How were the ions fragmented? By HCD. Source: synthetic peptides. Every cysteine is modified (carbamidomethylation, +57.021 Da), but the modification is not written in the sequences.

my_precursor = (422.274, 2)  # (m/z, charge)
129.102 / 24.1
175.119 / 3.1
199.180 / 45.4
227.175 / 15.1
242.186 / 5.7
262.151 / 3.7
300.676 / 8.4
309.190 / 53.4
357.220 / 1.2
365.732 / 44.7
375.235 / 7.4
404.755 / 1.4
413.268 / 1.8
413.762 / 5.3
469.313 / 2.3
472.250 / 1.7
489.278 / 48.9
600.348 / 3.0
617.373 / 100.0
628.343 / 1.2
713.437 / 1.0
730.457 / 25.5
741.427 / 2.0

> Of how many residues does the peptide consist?
Its length is 7 residues.

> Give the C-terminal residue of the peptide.
Arginine, i.e. R.

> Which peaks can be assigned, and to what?
175.119 -> y1 | 262.151 -> y2 | 375.235 -> y3 | 489.278 -> y4 | 617.373 -> y5 | 309.190 -> y5 2+ | 730.457 -> y6 | 365.732 -> y6 2+ | 227.175 -> b2 | 469.313 -> b4 | 357.220 -> y3-H2O | 472.250 -> y4-NH3 | 600.348 -> y5-NH3 | 300.676 -> y5-NH3 2+ | 713.437 -> y6-NH3 | 199.180 -> a2 | 413.268 -> prec-H2O 2+ | 413.762 -> prec-NH3 2+ | 242.186 -> internal-LK

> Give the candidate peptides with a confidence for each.
ILKNLSR, 0.99

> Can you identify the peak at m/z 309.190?
The peak at m/z 309.190 is assigned to y5 2+, which represents the last 5 residues (KNLSR), charge 2+.